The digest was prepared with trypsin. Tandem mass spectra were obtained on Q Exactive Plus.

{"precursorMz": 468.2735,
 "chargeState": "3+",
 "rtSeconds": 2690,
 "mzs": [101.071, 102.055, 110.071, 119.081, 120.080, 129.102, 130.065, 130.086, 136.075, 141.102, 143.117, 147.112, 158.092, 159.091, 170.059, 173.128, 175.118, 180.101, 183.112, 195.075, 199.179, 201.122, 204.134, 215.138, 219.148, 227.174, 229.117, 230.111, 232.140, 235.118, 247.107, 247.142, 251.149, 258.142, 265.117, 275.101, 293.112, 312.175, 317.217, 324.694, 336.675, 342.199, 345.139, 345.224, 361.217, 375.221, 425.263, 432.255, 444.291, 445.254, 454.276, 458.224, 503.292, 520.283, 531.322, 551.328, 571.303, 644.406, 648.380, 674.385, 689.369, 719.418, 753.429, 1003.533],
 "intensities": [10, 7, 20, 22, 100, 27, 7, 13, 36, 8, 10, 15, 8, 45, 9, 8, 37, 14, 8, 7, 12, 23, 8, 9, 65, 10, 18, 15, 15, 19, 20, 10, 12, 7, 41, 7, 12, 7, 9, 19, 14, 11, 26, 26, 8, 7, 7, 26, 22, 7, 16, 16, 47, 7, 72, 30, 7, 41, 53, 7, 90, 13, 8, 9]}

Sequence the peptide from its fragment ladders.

In neutral form, the 3+ precursor at m/z 468.2735 has a mass of 1401.799 Da.

The y series goes from the C-terminus, and its starting value is water plus a proton (19.018):
y1 147.112: +128.094 = K
y2 204.134: +57.022 = G
y3 317.217: +113.083 = L/I
y4 454.276: +137.059 = H
y5 551.328: +97.052 = P
y6 648.380: +97.052 = P
y7 719.418: +71.038 = A
Between the last y ion and the whole peptide (MH+): 683.39 = residues not identified by this step

From a start of one proton (1.007), the b ions read from the N-terminal end:
b2 230.111: +229.104 = a gap that may be Q + T (this step gives no order)
b3 345.139: +115.028 = D
b4 458.224: +113.085 = L/I
b5 571.303: +113.079 = L/I

Given the precursor mass, the b ion at 571.303 and the y ion at 719.418 break bonds that are 113.09 apart: L/I

Combined: [gap 229.104]DLLLAPPHLGK. These steps give only the mass of each gap. Read L as L or I.

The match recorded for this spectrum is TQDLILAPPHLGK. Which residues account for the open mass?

Gap 229.104 -> TQ (229.106)
Its calculated mass is 1401.798 Da, and the precursor gives 1401.799.

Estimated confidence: very high
Fragment assignments:
101.071	imm Q
110.071	imm H
129.102	y1-H2O
130.086	y1-NH3
147.112	y1
204.134	y2
230.111	b2
317.217	y3
324.694	y6++
345.139	b3
454.276	y4
458.224	b4
551.328	y5
571.303	b5
648.380	y6
719.418	y7
Further peaks fit a co-eluting peptide: FVWAAVSR [z=2] - y1 175.118, b2 247.142, y3 361.217, y4 432.255, y5 503.292, y6 689.369